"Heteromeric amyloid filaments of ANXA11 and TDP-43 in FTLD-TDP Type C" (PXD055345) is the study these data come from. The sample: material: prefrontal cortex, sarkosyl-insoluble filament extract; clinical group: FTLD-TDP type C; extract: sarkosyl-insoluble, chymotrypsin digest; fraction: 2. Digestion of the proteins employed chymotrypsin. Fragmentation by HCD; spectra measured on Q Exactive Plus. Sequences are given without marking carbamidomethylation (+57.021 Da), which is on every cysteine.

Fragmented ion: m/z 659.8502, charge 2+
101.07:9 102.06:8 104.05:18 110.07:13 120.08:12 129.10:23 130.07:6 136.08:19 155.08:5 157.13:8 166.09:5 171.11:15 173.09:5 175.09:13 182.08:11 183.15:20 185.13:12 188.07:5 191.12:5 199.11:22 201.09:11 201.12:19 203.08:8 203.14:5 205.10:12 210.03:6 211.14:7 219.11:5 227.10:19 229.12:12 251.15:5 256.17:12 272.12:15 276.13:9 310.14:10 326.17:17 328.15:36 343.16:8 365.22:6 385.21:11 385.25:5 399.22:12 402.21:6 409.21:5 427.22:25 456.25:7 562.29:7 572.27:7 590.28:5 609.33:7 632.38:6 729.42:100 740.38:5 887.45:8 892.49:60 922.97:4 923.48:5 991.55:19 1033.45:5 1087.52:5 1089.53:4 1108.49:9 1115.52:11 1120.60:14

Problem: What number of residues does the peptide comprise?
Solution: The peptide has 12 residues.

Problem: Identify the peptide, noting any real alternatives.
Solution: TPEVYPTATRAL (prob. 0.99)

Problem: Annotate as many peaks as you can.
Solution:
- 203.14: y2
- 632.38: y6
- 729.42: y7
- 365.22: y7^2
- 892.49: y8
- 991.55: y9
- 1120.60: y10
- 609.33: y11^2
- 199.11: b2
- 328.15: b3
- 427.22: b4
- 590.28: b5
- 185.13: y2-18
- 310.14: b3-18
- 409.21: b4-18
- 572.27: b5-18
- 171.11: a2
- 399.22: a4
- 562.29: a5
- 155.08: internal-TA-18
- 173.09: internal-TA
- 201.12: internal-EV-28
- 227.10: internal-PE
- 229.12: internal-EV
- 326.17: internal-PEV
- 102.06: imm. E
- 136.08: imm. Y

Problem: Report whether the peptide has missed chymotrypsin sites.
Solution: Count: 0.

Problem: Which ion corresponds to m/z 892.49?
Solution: m/z 892.49 = y8; the last 8 residues (YPTATRAL), charge 1+.